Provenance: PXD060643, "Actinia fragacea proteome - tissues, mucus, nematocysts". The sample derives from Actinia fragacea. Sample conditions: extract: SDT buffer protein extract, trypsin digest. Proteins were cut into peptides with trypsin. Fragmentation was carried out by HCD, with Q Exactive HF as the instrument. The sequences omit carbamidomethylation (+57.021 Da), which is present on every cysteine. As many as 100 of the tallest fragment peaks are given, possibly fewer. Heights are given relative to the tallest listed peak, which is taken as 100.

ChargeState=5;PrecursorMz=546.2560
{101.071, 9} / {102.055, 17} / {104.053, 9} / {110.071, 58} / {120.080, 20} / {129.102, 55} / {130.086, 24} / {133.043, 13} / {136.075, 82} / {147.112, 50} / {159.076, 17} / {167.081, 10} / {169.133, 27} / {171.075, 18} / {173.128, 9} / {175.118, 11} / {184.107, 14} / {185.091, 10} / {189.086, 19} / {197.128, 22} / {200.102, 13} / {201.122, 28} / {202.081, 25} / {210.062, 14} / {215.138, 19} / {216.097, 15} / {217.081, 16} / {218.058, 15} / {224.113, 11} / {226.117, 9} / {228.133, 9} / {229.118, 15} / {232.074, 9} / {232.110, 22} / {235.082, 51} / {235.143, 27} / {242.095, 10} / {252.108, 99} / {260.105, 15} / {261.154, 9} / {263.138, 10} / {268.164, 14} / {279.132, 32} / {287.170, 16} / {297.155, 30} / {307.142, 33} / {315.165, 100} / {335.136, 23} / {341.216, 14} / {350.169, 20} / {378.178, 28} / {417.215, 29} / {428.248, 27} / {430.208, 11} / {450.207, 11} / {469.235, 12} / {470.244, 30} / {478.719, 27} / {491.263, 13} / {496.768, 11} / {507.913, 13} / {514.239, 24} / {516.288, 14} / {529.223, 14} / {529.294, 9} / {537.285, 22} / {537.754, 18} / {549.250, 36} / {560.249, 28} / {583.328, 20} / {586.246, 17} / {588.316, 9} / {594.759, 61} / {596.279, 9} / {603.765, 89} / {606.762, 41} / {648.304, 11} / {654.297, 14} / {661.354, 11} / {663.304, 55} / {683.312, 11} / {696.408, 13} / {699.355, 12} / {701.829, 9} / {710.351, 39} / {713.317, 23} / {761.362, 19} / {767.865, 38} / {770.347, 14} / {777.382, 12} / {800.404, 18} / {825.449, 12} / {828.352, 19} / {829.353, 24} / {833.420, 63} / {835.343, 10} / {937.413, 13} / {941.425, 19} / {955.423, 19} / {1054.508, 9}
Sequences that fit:
* NHPGEIHNGYSPVLDCHTAHIACK - confident
Mods: only the fixed ones
Molecular formula: C116H175N37O36S2
Calculated mass: 2726.2442 Da
Intensity explained: 43%
Cleavages seen: 16 of 23
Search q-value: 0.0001
Precursor neutral mass: 2726.244 Da
Fragment annotation:
102.055: immonium E
110.071: immonium H
129.102: y1-H2O
130.086: y1-NH3
133.043: immonium C(cam)
136.075: immonium Y
147.112: y1
224.113: a2
235.082: b2-NH3
252.108: b2
307.142: y2
378.178: y3
450.207: b8++
469.235: y8++
478.719: b9++
491.263: y4
507.913: y13+++
549.250: y9++
560.249: b10++
594.759: b11-H2O++
603.765: b11++
606.762: y10++
648.304: b6
654.297: y11-H2O++
663.304: y11++
699.355: y6
701.829: b13++
761.362: y13++
800.404: y7
955.423: b17-H2O++